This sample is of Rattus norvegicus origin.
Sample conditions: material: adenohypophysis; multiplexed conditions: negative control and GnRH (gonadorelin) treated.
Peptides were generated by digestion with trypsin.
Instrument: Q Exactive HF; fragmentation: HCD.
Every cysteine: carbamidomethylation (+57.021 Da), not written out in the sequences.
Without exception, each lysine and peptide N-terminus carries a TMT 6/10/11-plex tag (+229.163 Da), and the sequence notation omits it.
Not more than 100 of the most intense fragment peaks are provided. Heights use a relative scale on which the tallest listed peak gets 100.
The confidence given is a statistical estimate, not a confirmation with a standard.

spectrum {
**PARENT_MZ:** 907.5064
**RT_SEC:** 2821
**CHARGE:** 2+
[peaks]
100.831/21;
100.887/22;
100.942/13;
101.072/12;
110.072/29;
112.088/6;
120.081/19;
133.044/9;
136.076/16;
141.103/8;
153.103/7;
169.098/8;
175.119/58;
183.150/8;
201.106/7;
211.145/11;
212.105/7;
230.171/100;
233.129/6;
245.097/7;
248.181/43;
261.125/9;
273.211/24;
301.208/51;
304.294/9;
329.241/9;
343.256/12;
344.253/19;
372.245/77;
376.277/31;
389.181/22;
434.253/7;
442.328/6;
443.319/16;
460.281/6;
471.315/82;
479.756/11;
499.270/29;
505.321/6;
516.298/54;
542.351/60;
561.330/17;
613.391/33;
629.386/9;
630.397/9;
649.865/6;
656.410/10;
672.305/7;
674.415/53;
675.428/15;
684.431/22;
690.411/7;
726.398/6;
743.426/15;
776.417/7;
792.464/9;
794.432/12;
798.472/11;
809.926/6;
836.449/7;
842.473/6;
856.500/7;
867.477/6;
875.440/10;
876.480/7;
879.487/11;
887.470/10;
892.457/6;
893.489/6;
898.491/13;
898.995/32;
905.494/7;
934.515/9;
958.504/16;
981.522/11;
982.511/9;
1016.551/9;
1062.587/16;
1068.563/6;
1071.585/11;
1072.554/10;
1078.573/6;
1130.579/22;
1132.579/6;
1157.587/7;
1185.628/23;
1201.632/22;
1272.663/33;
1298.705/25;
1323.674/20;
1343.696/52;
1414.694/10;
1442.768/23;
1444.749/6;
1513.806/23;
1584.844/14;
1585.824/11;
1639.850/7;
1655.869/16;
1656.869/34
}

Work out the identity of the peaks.
ion	m/z
y1+ +R	175.119
y4+ +PLM	516.298
y5+ +I	629.386
y6+ +N	743.426
y7+ +I	856.500
y8+ +C	1016.551
y9+ +N	1130.579
y10+ +A	1201.632
y11+ +A	1272.663
y12+ +A	1343.696
y13+ +V	1442.768
y14+ +A	1513.806
b1+ +A	301.208
b2+ +A	372.245
b3+ +V	471.315
b4+ +A	542.351
b5+ +A	613.391
b6+ +A	684.431
b7+ +N	798.472
b8+ +C	958.504
b9+ +I	1071.585
b10+ +N	1185.628
b11+ +I	1298.705
y4-NH3+	499.270
y6-NH3+	726.398
a1+	273.211
a2+	344.253
a3+	443.319
prec-H2O++	898.491
prec-NH3++	898.995
int(IP-CO)	183.150
int(IP)	211.145
R-NH3 immonium	112.088
C(cam) immonium	133.044
tag ion	230.171

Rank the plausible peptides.
AAVAAANCINIPLMR (prob. 0.99)

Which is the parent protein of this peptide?
Sideroflexin-1 (Sfxn1, Q63965), residues 183 to 197; it is shared, with other genes numbering 1.

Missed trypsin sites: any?
Count: 0.

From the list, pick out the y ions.
y1, y4, y5, y6, y7, y8, y9, y10, y11, y12, y13 and y14.

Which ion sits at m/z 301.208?
For m/z 301.208, the assignment is b1+: the first residue (A), charge 1+.